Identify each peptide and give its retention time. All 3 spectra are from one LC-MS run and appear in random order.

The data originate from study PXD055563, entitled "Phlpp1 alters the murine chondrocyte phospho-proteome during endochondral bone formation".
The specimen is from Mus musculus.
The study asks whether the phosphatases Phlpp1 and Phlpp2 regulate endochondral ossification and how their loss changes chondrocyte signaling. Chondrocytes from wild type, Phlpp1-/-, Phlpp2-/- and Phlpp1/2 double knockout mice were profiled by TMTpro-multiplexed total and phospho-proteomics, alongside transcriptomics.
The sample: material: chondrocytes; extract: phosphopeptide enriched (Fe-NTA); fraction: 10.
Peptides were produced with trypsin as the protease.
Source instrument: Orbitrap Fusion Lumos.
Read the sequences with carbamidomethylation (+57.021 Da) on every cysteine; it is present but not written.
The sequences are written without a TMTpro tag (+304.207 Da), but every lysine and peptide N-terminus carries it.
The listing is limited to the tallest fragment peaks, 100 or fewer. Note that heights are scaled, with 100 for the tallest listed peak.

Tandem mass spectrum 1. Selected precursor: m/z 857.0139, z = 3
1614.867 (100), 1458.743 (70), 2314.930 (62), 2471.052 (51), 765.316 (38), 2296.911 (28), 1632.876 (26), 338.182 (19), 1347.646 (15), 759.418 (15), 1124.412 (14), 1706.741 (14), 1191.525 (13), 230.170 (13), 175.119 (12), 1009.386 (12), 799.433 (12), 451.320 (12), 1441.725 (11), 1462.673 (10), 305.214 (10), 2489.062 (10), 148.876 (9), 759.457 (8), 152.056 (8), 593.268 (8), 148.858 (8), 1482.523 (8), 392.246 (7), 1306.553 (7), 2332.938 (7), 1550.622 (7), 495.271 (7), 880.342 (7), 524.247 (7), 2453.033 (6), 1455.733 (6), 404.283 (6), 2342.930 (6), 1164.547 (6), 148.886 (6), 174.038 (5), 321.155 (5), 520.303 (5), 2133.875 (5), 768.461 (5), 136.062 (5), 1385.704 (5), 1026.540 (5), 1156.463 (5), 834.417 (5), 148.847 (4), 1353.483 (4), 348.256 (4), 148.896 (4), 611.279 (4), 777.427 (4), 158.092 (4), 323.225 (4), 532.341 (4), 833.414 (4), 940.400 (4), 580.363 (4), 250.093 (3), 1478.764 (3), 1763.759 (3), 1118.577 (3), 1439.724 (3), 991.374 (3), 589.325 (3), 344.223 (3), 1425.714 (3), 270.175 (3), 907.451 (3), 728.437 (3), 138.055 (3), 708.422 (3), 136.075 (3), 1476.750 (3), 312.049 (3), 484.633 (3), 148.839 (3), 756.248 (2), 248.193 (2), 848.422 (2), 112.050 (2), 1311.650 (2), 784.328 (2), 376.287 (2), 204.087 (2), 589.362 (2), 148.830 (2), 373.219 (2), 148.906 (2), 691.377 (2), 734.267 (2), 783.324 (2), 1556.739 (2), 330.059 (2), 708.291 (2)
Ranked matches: {"VQGREDENDDEDGDS[Phospho]GEYR": 0.99}
Assignments: {"y7-H3PO4": 765.316, "y2": 338.182, "b9": 1347.646, "y10-H3PO4": 1124.412, "b12": 1706.741, "y1": 175.119, "y9-H3PO4": 1009.386, "b10": 1462.673, "whole tag": 305.214, "y5-H3PO4": 593.268, "y13-H3PO4": 1482.523, "b6++": 495.271, "y8-H3PO4": 880.342, "y4": 524.247, "b1": 404.283, "y2-NH3": 321.155, "b17-H3PO4": 2133.875, "y12-H3PO4": 1353.483, "y1-NH3": 158.092, "b2": 532.341, "b13": 1763.759, "b7": 1118.577, "b4-NH3": 728.437, "immonium Y": 136.075, "a1": 376.287, "b3": 589.362, "y6-H3PO4": 708.291}
RT (min): 36.1

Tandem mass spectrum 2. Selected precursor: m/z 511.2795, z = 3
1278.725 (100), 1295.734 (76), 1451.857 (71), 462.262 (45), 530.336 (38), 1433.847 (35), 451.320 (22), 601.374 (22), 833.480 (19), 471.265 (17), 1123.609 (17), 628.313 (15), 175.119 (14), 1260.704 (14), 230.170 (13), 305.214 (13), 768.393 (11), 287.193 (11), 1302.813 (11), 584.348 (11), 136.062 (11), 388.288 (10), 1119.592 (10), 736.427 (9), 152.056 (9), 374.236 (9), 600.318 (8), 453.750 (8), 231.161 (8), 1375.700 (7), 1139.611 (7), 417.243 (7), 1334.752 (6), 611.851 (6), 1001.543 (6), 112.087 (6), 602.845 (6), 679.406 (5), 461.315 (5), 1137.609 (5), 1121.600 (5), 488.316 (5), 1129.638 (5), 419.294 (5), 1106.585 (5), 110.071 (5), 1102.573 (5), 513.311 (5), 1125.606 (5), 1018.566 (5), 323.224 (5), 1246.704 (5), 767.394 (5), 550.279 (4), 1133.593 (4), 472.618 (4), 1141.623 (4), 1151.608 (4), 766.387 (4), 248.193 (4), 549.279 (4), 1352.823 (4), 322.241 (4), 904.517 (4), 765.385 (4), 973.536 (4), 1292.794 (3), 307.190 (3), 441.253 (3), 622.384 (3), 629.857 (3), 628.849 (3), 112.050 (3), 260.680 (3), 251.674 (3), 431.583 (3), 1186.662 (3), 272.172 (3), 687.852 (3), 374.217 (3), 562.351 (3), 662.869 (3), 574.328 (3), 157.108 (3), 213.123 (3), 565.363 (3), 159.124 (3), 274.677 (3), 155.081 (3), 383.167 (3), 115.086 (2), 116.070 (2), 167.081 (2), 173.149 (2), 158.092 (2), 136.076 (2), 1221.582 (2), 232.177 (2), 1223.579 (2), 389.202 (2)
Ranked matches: {"RS[Phospho]APGGGNK": 0.99}
Assignments: {"b2-H3PO4": 530.336, "y1": 451.320, "b3-H3PO4": 601.374, "y6": 833.480, "b2": 628.313, "whole tag": 305.214, "y5": 736.427, "a2": 600.318, "b1++": 231.161, "y6++": 417.243, "immonium R-NH3": 112.087, "y4": 679.406, "b1": 461.315, "y7": 904.517, "y8-H3PO4": 973.536, "y3": 622.384, "y2": 565.363}
RT (min): 31.0

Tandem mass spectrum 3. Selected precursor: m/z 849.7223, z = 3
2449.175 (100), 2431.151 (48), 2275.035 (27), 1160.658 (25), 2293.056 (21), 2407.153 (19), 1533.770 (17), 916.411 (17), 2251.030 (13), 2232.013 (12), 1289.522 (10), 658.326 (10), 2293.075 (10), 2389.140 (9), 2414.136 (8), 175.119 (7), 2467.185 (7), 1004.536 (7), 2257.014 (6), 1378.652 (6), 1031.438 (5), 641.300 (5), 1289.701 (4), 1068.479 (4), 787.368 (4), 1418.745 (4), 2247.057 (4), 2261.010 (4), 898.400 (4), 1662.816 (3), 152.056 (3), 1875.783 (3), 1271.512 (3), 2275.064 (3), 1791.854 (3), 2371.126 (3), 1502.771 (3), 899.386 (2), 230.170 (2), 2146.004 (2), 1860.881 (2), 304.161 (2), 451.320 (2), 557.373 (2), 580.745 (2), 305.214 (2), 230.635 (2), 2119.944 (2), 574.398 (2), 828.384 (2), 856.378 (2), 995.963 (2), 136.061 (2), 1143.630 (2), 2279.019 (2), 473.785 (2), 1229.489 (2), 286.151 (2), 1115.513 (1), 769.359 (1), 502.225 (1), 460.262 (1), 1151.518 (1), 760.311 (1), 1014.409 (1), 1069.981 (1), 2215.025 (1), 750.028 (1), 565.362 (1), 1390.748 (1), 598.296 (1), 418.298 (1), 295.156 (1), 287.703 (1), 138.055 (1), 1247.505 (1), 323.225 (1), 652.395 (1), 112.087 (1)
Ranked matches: {"LRPSTSVDEEDEES[Phospho]ERER": 0.99}
Assignments: {"b8": 1160.658, "b11": 1533.770, "y7-H3PO4": 916.411, "y10-H3PO4": 1289.522, "y5-H3PO4": 658.326, "y1": 175.119, "y8-H3PO4": 1031.438, "b9": 1289.701, "y6-H3PO4": 787.368, "b10": 1418.745, "b12": 1662.816, "y16-H3PO4": 1875.783, "b17-H3PO4": 2275.064, "b13": 1791.854, "b16-H3PO4": 2146.004, "b14-H3PO4": 1860.881, "y2": 304.161, "b2-NH3": 557.373, "y9-H3PO4++": 580.745, "whole tag": 305.214, "y3++": 230.635, "b2": 574.398, "b8-NH3": 1143.630, "b6++": 473.785, "y2-H2O": 286.151, "y3": 460.262, "a10": 1390.748, "b1": 418.298, "y4++": 295.156, "b2++": 287.703, "immonium R-NH3": 112.087}
RT (min): 43.6